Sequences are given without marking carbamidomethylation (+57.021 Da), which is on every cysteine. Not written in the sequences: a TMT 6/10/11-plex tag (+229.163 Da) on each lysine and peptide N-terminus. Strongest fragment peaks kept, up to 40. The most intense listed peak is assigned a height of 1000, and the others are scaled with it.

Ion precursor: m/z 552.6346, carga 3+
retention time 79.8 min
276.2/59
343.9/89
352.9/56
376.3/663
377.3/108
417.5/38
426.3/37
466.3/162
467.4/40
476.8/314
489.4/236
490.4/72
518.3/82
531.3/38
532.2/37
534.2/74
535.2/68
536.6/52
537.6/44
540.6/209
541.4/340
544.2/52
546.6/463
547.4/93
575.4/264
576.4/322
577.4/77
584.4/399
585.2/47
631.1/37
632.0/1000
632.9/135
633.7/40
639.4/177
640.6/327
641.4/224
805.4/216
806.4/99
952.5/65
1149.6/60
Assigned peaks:
mz,ion
376.3,y1
489.4,y2
576.4,y3
352.9,y4^2+
426.3,y5^2+
805.4,b5
952.5,b6
476.8,b6^2+
540.6,b7^2+
584.4,b8^2+
640.6,b9^2+
1149.6,b8-H2O
575.4,b8-H2O^2+
632.0,b9-H2O^2+
377.3,y1 M+1
490.4,y2 M+1
577.4,y3 M+1
806.4,b5 M+1
Top hit: TTDEEFQSLK [high]
Mass error: +0.0 ppm | Intensity explained: 65% | Backbone bonds with an ion: 5 of 9 | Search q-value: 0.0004 | Protein: Golgin subfamily A member 4 (GOLGA4, Q13439) | Residues: 1180-1189 | Organism: Homo sapiens | Residues the ladder does not order: T1-E5

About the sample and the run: Sample: Homo sapiens. Sample conditions: material: GFP-trap pulldown from cultured cells; treatment: GFP-trap pull-down; method: TMT 10plex, high-pH fractionated, SPS-MS3, Proteome Discoverer result file. Digestion protease: trypsin. Fragmentation | CID. Fragment masses are of low resolution, good to about 0.5 m/z.